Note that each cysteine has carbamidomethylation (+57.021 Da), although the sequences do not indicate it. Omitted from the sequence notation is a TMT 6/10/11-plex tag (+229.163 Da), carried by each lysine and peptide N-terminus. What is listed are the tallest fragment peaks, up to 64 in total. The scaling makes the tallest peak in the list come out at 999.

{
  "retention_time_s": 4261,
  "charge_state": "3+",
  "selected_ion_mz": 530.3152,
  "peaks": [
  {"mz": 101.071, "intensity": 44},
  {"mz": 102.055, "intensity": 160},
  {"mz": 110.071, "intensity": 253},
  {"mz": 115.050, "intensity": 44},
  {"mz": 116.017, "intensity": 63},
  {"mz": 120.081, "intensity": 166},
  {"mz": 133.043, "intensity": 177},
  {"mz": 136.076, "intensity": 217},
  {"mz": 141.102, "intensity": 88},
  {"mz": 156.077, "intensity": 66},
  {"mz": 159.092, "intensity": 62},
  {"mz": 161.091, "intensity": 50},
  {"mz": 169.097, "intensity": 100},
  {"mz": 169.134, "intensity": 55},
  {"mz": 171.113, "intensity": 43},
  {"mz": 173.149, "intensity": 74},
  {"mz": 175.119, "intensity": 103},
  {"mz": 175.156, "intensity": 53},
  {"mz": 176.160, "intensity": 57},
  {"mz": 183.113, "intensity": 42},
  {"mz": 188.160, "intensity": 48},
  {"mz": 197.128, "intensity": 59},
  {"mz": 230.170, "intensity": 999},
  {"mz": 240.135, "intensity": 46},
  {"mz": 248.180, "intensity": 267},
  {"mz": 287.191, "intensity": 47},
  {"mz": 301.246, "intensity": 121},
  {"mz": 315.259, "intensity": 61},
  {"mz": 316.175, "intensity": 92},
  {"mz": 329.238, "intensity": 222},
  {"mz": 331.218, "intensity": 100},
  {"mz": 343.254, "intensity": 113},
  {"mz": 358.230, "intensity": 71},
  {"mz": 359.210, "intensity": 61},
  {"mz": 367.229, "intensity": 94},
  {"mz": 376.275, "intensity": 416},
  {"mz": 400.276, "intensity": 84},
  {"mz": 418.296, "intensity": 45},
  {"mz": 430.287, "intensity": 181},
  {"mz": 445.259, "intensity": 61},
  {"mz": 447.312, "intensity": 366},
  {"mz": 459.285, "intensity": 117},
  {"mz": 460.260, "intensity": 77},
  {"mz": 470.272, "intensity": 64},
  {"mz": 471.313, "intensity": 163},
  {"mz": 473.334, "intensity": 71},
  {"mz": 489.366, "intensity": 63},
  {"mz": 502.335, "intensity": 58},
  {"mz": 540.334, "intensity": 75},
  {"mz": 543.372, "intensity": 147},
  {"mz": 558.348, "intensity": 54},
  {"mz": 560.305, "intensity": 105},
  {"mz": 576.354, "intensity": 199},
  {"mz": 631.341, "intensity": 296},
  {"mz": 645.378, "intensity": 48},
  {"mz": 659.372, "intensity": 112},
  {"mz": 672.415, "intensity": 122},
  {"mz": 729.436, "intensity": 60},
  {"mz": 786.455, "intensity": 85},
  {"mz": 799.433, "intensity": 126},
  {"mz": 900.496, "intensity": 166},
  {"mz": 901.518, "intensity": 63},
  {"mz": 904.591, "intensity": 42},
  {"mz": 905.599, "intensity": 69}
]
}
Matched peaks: {"whole tag": 230.170, "y1+": 376.275, "y2+": 447.312, "y3+": 576.354, "b2+": 430.287, "b7+": 900.496, "immonium E": 102.055, "b3+": 543.372, "b4+": 672.415, "b1+": 331.218, "b6+": 786.455, "b5+": 729.436, "y3-H2O+": 558.348}
Likeliest peptide: TVLEGGNLEAK 99%
Calculated mass: 1587.9238 Da
Precursor mass error: +0.0 ppm
Intensity explained: 39%
Cleavages seen: 10 of 10
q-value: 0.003

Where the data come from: The material is from Equus caballus. Conditions of this sample: material: saliva; mixed conditions: acute abdominal disease and healthy horses with pooled internal standard. Digestion: trypsin. Note that the instrument was Q Exactive Plus.